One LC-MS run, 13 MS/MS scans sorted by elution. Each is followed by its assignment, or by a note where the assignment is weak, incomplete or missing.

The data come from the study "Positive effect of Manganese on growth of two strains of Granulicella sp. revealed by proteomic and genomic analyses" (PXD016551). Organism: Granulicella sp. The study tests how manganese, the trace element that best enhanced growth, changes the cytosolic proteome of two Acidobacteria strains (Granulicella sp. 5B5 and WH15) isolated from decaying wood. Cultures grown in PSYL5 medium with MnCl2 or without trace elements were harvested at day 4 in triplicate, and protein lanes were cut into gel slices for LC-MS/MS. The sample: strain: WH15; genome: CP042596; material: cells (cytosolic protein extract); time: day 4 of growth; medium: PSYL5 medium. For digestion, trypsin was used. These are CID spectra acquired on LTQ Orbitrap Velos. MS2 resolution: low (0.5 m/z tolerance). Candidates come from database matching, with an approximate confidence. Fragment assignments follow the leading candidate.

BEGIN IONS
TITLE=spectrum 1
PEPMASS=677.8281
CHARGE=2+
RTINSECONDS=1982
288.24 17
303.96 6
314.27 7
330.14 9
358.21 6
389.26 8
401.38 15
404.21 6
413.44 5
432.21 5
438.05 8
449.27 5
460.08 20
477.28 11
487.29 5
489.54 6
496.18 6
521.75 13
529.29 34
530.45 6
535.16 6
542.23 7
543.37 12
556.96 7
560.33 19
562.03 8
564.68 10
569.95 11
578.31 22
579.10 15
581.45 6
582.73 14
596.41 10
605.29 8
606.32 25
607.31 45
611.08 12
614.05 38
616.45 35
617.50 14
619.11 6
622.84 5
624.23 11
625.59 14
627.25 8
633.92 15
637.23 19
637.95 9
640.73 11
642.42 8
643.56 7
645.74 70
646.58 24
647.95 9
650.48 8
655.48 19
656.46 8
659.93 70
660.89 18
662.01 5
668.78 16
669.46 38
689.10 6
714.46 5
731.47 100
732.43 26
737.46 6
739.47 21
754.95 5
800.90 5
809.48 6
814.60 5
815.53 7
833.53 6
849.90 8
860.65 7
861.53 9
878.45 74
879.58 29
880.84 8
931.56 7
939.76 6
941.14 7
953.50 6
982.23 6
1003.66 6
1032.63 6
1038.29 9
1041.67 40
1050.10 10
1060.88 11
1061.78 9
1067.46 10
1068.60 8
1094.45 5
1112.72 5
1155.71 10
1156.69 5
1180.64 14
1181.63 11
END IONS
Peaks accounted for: y_2 (288.24), b_4 (314.27), y_3 (401.38), a_5 (449.27), b_5 (477.28), y_4 (529.29), y_4 isotope (530.45), y_9 2+ (578.31), b_6-H2O (606.32), b_6-NH3 (607.31), y_10 2+ (614.05), y_5 (616.45), y_5 isotope (617.50), b_6 (624.23), y_11 2+ (642.42), prec-H2O 2+ (668.78), y_6-NH3 (714.46), y_6 (731.47), y_6 isotope (732.43), b_7 (739.47), y_7 (878.45), y_7 isotope (879.58), y_8 (1041.67), b_10 (1067.46), b_10 isotope (1068.60), y_9 (1155.71), y_9 isotope (1156.69), b_11 (1180.64), b_11 isotope (1181.63)
Potential peptides:
* AGANYM(ox)N(deam)SQLIR (95%)
Calculated mass: 1353.6347 Da
Precursor error: +5.1 ppm
Matched intensity: 46%
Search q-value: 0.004
Measured neutral mass: 1353.642 Da
Order not shown by the fragments: none

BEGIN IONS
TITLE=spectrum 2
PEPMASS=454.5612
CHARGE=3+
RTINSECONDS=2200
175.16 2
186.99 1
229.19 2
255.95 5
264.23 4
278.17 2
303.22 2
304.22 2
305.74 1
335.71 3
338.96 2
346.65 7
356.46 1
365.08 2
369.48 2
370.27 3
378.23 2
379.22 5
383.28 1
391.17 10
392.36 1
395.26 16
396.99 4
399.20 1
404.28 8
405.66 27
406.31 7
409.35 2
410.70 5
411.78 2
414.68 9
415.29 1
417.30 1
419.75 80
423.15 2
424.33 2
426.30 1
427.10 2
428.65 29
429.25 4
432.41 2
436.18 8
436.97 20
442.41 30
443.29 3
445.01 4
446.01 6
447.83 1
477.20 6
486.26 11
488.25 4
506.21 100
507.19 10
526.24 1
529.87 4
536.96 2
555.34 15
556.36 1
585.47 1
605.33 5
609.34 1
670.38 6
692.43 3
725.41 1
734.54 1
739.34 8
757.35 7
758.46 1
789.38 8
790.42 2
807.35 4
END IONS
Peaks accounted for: y_2 (304.22), b_6 2+ (335.71), y_6 2+ (346.65), b_7 2+ (379.22), y_3 (391.17), y_3 isotope (392.36), y_7-H2O 2+ (395.26), y_7 2+ (404.28), b_8-H2O 2+ (419.75), b_4-H2O (424.33), b_8 2+ (428.65), b_4 (442.41), b_4 isotope (443.29), b_9 2+ (486.26), y_4-H2O (488.25), y_4 (506.21), y_4 isotope (507.19), b_10 2+ (529.87), b_5 (555.34), b_5 isotope (556.36), y_5 (605.33), b_6 (670.38), y_6 (692.43), b_7 (757.35), b_7 isotope (758.46), y_7-H2O (789.38), y_7-H2O isotope (790.42), y_7 (807.35)
Potential peptides:
* RN(deam)GIIDSVDSER (95%)
Calculated mass: 1360.6583 Da
Precursor error: +2.6 ppm
Matched intensity: 70%
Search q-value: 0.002
Measured neutral mass: 1360.662 Da
Order not shown by the fragments: R1-I4, E11-R12

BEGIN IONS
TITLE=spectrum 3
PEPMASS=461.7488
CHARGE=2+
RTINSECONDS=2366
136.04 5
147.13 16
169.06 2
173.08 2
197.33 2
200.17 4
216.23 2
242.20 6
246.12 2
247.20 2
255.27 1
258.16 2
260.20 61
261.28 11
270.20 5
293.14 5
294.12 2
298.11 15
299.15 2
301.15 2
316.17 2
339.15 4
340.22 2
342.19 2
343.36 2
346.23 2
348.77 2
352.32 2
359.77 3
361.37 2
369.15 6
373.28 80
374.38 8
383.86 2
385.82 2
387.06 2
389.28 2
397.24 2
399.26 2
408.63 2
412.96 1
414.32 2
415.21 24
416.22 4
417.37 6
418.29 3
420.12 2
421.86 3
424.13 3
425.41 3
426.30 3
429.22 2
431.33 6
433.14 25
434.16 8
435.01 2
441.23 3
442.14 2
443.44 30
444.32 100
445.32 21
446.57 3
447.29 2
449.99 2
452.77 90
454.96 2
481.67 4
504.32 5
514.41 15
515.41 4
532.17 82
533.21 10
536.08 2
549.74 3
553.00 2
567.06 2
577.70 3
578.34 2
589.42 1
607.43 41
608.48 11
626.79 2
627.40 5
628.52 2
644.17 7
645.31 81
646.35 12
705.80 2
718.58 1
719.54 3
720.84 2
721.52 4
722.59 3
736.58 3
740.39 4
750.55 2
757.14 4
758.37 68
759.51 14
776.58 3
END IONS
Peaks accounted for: none
Potential peptides: not identified
Measured neutral mass: 921.483 Da

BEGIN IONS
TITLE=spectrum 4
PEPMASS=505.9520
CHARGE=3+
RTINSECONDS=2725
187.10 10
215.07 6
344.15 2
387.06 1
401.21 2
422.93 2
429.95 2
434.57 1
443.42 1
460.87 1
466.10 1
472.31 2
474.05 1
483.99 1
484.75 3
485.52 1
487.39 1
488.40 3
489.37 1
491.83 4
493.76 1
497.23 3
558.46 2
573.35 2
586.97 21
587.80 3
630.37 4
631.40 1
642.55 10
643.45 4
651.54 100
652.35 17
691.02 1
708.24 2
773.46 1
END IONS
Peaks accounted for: a_2 (187.10), b_2 (215.07), b_3 (344.15), y_9-H2O 2+ (491.83), y_10 2+ (558.46), y_11 2+ (586.97), y_6 (630.37), y_6 isotope (631.40), y_12-H2O 2+ (642.55), y_12 2+ (651.54)
Potential peptides:
* TLEGDEKIGASIIR(me) (65%)
* TLEGD(me)EKIGASIIR (10%)
Measured neutral mass: 1514.834 Da

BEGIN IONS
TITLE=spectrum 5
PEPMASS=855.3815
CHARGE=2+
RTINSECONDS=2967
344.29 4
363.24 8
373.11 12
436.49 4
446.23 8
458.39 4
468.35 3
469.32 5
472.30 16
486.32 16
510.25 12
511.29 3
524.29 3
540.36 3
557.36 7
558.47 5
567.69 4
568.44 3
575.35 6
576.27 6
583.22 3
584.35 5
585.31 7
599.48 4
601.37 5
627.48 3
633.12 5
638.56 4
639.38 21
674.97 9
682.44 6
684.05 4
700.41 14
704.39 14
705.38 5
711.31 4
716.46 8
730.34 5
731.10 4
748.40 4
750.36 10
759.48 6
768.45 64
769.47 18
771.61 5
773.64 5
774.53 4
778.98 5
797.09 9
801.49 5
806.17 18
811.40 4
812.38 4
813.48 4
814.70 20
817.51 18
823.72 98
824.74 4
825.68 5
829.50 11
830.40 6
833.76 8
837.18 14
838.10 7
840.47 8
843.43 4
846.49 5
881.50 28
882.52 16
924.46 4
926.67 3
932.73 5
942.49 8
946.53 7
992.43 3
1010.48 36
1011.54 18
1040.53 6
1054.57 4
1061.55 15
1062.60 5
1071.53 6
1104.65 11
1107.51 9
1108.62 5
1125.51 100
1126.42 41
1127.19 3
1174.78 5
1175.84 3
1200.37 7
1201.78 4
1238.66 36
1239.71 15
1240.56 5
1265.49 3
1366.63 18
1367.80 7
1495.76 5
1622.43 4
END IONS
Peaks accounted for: b_3 (344.29), y_3 (363.24), b_4 (472.30), y_4 (510.25), y_4 isotope (511.29), a_5 (557.36), b_5 (585.31), y_5 (639.38), y_11-H2O 2+ (674.97), b_6-H2O (682.44), b_6 (700.41), y_12 2+ (748.40), y_6-H2O (750.36), y_6 (768.45), y_6 isotope (769.47), y_13-H2O 2+ (797.09), a_7 (801.49), y_13 2+ (806.17), b_7-H2O (811.40), b_7 (829.50), b_7 isotope (830.40), prec-H2O 2+ (846.49), y_7 (881.50), y_7 isotope (882.52), b_8-H2O (924.46), b_8 (942.49), y_8-H2O (992.43), y_8 (1010.48), y_8 isotope (1011.54), b_9-NH3 (1054.57), b_9 (1071.53), y_9-H2O (1107.51), y_9 (1125.51), y_9 isotope (1126.42), y_10 (1238.66), y_10 isotope (1239.71), y_11 (1366.63), y_11 isotope (1367.80), y_12 (1495.76)
Potential peptides:
* VN(deam)EQIDEIEEM(ox)TSR (98%)
Calculated mass: 1708.7462 Da
Precursor error: +1.3 ppm
Matched intensity: 57%
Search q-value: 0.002
Measured neutral mass: 1708.748 Da
Order not shown by the fragments: T12-R14

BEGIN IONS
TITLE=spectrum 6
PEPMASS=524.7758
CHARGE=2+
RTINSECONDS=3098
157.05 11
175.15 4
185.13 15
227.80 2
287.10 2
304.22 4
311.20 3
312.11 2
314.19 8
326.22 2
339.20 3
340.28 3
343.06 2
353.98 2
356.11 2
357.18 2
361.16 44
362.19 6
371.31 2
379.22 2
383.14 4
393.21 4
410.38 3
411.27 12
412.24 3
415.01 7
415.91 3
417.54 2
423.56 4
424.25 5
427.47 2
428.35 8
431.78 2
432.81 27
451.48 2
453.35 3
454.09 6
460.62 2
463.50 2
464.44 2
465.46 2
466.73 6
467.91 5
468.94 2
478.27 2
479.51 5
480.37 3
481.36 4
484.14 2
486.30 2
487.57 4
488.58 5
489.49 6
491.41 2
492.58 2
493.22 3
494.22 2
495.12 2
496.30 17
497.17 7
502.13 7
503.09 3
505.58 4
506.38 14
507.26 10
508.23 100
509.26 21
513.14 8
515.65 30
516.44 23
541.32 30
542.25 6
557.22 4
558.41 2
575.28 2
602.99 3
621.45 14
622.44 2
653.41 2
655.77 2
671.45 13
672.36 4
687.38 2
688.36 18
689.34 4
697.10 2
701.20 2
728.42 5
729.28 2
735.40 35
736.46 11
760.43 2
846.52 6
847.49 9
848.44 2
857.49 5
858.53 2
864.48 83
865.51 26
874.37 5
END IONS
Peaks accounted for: none
Potential peptides: no confident match
Measured neutral mass: 1047.537 Da

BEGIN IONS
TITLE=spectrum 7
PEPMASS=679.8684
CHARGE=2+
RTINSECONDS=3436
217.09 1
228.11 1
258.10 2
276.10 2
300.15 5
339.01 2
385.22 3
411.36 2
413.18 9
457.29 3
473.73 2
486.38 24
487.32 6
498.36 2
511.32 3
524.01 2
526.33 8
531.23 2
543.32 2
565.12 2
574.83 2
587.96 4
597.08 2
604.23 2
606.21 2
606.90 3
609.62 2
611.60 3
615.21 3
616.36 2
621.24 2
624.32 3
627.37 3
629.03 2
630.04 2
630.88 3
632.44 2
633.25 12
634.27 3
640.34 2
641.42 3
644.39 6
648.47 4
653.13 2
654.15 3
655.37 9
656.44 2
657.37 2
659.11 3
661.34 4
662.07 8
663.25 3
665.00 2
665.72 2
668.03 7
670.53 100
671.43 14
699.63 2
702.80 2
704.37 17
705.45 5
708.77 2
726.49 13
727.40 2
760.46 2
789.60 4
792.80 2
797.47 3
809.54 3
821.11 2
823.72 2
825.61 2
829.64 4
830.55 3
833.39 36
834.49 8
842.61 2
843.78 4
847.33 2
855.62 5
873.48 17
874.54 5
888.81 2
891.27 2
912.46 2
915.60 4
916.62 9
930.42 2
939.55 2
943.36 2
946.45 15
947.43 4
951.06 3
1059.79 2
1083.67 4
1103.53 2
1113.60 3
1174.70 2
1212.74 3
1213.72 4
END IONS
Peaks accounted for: b_3 (300.15), a_4 (385.22), b_4 (413.18), y_4 (486.38), y_4 isotope (487.32), a_5 (498.36), b_5 (526.33), a_6 (627.37), y_5 (633.25), y_5 isotope (634.27), y_11 2+ (644.39), b_6 (655.37), b_6 isotope (656.44), prec-H2O 2+ (670.53), y_6 (704.37), y_6 isotope (705.45), b_7 (726.49), b_7 isotope (727.40), y_7 (833.39), y_7 isotope (834.49), b_8 (873.48), b_8 isotope (874.54), y_8 (946.45), y_8 isotope (947.43), b_10 (1083.67), y_10 (1174.70), b_11 (1212.74)
Potential peptides:
* ALDLLQ(deam)AM(ox)PIEK (99%)
Calculated mass: 1357.7163 Da
Precursor error: +4.4 ppm
Matched intensity: 61%
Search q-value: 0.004
Measured neutral mass: 1357.722 Da
Order not shown by the fragments: P9-I10

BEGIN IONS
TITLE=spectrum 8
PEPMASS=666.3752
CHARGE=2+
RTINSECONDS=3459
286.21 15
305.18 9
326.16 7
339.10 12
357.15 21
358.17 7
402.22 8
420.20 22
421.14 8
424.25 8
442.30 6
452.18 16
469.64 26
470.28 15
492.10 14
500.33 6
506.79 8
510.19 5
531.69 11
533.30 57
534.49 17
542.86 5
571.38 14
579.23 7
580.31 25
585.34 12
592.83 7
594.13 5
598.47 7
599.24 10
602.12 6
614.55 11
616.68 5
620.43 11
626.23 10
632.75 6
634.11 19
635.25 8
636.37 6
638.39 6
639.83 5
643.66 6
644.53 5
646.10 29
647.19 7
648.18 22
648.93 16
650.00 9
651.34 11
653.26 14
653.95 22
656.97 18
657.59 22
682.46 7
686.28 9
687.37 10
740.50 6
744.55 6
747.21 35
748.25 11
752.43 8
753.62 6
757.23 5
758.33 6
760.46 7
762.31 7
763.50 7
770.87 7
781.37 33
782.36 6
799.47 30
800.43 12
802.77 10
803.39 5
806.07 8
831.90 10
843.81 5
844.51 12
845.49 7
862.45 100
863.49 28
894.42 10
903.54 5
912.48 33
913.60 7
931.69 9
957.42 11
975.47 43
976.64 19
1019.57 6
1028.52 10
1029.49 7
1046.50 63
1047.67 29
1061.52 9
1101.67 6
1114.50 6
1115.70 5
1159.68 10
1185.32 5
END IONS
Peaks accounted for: b_3 (286.21), y_3 (305.18), b_4-H2O (339.10), b_4 (357.15), b_4 isotope (358.17), y_4-H2O (402.22), y_4 (420.20), y_4 isotope (421.14), a_5 (442.30), b_5-H2O (452.18), b_5 (470.28), y_5 (533.30), y_5 isotope (534.49), y_11 2+ (580.31), b_6 (585.34), prec-H2O 2+ (657.59), b_7 (686.28), y_7 (747.21), y_7 isotope (748.25), b_8-H2O (781.37), b_8-H2O isotope (782.36), b_8 (799.47), b_8 isotope (800.43), y_8 (862.45), y_8 isotope (863.49), b_9-H2O (894.42), b_9 (912.48), b_9 isotope (913.60), y_9-H2O (957.42), y_9 (975.47), y_9 isotope (976.64), y_10-H2O (1028.52), y_10 (1046.50), y_10 isotope (1047.67), b_11 (1114.50), y_11 (1159.68)
Potential peptides:
* TAIALDTIIN(deam)SAK (98%)
Calculated mass: 1330.7344 Da
Precursor error: +1.1 ppm
Matched intensity: 57%
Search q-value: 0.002
Measured neutral mass: 1330.736 Da
Order not shown by the fragments: T1-A2, A12-K13

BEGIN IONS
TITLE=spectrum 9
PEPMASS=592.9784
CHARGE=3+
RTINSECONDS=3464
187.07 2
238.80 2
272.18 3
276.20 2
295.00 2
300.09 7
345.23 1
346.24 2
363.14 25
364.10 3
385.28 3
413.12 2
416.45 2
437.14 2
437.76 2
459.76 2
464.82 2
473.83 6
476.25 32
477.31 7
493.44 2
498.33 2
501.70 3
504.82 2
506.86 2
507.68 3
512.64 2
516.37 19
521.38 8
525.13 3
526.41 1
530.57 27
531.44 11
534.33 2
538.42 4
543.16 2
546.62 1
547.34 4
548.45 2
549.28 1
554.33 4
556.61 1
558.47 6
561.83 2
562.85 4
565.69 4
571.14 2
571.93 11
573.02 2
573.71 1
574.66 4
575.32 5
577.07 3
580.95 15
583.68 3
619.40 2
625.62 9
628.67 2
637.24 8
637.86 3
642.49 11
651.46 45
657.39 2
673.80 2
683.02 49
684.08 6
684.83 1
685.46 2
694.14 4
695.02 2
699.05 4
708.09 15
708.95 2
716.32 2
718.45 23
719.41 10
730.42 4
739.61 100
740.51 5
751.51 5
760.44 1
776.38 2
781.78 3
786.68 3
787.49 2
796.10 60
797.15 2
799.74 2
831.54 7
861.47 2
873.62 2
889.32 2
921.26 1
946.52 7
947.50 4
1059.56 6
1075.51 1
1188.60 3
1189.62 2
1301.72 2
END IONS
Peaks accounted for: none
Potential peptides: unidentified
Measured neutral mass: 1775.913 Da

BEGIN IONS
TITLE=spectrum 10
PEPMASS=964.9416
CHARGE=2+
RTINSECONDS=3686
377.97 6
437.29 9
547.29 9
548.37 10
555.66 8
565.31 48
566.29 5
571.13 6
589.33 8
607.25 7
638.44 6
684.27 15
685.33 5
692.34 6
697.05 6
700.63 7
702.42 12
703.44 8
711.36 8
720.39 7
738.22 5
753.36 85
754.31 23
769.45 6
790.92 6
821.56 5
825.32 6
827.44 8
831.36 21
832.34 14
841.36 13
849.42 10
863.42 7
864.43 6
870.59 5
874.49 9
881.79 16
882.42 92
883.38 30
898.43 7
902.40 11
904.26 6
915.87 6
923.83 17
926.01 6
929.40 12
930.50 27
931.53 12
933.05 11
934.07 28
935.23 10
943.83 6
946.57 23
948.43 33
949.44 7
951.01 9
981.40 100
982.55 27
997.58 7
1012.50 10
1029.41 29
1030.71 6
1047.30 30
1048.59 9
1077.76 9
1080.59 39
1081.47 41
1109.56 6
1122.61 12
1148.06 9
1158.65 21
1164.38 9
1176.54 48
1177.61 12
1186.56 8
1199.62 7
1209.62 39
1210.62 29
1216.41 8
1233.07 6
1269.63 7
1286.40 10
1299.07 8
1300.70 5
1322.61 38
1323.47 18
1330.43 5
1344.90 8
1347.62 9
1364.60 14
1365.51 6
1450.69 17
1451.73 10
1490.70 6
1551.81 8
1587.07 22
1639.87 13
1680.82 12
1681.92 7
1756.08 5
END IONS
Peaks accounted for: none
Potential peptides: no confident match
Measured neutral mass: 1927.869 Da

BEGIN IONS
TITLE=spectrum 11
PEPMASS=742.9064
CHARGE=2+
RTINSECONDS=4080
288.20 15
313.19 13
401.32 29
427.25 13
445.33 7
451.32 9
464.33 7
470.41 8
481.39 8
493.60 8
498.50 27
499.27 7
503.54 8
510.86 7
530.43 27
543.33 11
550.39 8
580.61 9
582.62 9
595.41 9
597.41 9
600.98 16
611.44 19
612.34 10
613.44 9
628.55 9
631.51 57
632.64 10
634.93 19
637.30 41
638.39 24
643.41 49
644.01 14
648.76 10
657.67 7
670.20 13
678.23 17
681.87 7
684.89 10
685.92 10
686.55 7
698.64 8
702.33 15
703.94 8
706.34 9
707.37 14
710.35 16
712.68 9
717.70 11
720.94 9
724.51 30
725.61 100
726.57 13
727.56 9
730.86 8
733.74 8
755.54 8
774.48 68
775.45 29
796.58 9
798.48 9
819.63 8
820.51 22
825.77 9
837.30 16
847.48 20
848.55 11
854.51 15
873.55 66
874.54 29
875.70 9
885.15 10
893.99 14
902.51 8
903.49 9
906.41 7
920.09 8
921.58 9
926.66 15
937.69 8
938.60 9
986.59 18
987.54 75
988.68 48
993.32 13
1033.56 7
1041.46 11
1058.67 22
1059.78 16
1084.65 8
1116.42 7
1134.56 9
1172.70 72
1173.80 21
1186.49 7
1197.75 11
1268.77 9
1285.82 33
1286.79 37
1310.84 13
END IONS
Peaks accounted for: y_3 (451.32), a_5 (470.41), b_5-NH3 (481.39), b_5 (498.50), y_9 2+ (543.33), y_10 2+ (600.98), b_6 (611.44), b_6 isotope (612.34), y_5 (637.30), y_11 2+ (657.67), y_12 2+ (685.92), b_7 (710.35), prec-H2O 2+ (733.74), y_6 (774.48), y_6 isotope (775.45), a_8 (819.63), b_8 (847.48), b_8 isotope (848.55), y_7 (873.55), y_7 isotope (874.54), y_8 (986.59), b_10 (1033.56)
Potential peptides:
* IGLDVLVHGEFER picked at isotope +1 (90%)
Calculated mass: 1482.7831 Da
Matched intensity: 26%
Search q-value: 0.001
Measured neutral mass: 1483.798 Da (M+1 peak)
Order not shown by the fragments: G9-E10, F11-R13

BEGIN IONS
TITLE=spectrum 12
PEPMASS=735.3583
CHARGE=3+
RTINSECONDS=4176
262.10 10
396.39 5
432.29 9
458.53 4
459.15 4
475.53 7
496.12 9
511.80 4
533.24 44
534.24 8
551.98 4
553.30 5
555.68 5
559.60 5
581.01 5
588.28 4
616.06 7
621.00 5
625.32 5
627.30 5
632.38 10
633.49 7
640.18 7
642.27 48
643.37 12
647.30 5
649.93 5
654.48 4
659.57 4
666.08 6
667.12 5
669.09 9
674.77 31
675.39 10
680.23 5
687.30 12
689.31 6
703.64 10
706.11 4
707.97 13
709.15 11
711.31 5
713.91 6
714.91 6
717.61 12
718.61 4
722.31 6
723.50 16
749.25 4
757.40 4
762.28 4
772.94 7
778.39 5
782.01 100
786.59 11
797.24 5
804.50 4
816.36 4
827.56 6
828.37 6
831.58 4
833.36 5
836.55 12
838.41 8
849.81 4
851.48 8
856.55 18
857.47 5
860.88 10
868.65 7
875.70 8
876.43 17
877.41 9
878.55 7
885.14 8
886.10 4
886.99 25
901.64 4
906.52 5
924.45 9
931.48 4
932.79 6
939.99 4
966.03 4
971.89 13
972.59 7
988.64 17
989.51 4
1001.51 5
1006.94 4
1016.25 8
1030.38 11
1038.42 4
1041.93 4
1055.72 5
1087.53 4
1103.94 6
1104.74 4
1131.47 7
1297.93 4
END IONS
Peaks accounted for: y_2 (262.10), y_4 (432.29), y_5 (533.24), y_5 isotope (534.24), b_6-NH3 (625.32), y_6 (632.38), b_6 (642.27), b_6 isotope (643.37), y_12 2+ (674.77), y_14 2+ (782.01), b_15 2+ (836.55), b_8-H2O (838.41), b_8 (856.55), b_8 isotope (857.47), y_8 (876.43), y_8 isotope (877.41), b_16 2+ (886.99), y_17 2+ (924.45), b_18 2+ (971.89), y_18 2+ (988.64)
Potential peptides:
* DLQEGVTLN(deam)EEVDEVTGLSR (75%)
Measured neutral mass: 2203.053 Da

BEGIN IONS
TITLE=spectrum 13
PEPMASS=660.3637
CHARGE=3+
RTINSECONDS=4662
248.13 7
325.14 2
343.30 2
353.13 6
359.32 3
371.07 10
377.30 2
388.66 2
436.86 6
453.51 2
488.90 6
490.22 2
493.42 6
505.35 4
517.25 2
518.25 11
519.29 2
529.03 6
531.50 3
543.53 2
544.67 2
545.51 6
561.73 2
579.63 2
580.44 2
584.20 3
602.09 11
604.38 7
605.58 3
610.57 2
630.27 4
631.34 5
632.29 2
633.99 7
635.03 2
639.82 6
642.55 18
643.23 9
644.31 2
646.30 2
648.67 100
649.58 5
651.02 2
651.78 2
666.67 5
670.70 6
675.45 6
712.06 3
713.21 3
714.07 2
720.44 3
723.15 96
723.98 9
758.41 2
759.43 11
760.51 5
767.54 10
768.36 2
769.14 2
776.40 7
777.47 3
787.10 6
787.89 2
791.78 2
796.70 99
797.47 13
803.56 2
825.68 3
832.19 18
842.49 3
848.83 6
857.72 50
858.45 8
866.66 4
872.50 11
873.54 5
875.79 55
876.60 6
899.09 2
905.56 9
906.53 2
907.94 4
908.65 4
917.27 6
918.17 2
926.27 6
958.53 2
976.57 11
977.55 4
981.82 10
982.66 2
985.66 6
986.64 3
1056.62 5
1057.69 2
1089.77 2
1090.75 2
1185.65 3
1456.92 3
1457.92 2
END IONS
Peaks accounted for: none
Potential peptides: no peptide assigned
Measured neutral mass: 1978.069 Da